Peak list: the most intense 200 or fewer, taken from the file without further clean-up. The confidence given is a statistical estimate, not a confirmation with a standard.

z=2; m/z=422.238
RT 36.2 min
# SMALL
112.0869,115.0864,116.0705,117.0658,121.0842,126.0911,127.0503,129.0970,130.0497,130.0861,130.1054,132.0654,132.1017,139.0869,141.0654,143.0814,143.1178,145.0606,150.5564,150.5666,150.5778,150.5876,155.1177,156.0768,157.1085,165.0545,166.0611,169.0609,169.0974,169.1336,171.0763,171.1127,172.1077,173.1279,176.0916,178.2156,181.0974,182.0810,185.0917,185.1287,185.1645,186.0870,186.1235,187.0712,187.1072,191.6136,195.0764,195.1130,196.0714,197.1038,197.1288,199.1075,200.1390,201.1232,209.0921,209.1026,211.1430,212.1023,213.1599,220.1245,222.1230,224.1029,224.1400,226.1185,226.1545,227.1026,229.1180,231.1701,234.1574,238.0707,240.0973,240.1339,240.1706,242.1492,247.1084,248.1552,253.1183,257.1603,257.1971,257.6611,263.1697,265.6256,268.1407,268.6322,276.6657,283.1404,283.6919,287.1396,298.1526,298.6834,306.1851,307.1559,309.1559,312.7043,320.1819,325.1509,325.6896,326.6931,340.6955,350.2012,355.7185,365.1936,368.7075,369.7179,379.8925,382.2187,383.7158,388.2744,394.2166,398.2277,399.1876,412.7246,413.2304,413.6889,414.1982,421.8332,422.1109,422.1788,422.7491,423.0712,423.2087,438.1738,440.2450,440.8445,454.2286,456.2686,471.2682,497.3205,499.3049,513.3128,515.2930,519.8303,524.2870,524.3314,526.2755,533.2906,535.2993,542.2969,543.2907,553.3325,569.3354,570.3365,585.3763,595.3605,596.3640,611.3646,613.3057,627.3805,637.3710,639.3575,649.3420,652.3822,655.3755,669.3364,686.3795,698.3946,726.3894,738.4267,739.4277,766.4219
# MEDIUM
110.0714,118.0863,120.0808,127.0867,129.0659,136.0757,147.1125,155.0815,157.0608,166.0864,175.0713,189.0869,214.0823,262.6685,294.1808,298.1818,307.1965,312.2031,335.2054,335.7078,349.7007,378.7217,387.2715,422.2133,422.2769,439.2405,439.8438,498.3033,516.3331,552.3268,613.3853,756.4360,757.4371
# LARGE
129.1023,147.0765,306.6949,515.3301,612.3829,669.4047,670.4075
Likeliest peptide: SSGPQRLV 0.99
Mods: none | Chemical formula: C35H62N12O12 | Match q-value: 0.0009 | Protein: Vacuolar ATPase assembly protein VMA12 (VMA12, Q8N511) | Protein's organism: Homo sapiens | Order taken from the database: none
Annotated peaks: 669.4047: y6 | 306.6949: y5²⁺ | 612.3829: y5 | 515.3301: y4 | 147.0765: a2 | 670.4075: y6 13C | 307.1965: y5²⁺ 13C | 175.0713: b2 | 387.2715: y3 | 335.2054: y6²⁺ | 613.3853: y5 13C | 127.0867: GP-CO internal | 157.0608: b2-H2O | 214.0823: b3-H2O | 439.2405: GPQR internal | 498.3033: y4-NH3 | 756.4360: y7 | 516.3331: y4 13C | 298.1818: y5-NH3²⁺ | 155.0815: GP internal | 335.7078: y6²⁺ 13C | 118.0863: y1 | 757.4371: y7 13C | 378.7217: y7²⁺ | 738.4267: y7-H2O | 613.3057: b6 | 145.0606: SG internal | 382.2187: PQR internal | 726.3894: b7 | 231.1701: y2 | 388.2744: y3 13C | 226.1185: PQ internal | 652.3822: y6-NH3 | 326.6931: y6-NH3²⁺ | 698.3946: a7 | 499.3049: y4-NH3 13C | 298.6834: y5-NH3²⁺ 13C | 117.0658: SG-CO internal | 413.2304: p-H2O²⁺ | 739.4277: y7-H2O 13C | 283.1404: GPQ internal | 307.1559: b6²⁺ | 369.7179: y7-H2O²⁺ | 112.0869: immonium R-NH3 | 298.1526: b6-H2O²⁺ | 440.2450: GPQR internal 13C | 213.1599: y2-H2O | 595.3605: y5-NH3 | 127.0503: SG-H2O internal | 497.3205: y4-H2O

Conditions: Origin (species): Homo sapiens. Sample conditions: extract: HLA-I bound peptides (immunoprecipitation). Note that the peptides were measured with no protease digestion. Instrument = Orbitrap Fusion Lumos; fragmentation = HCD.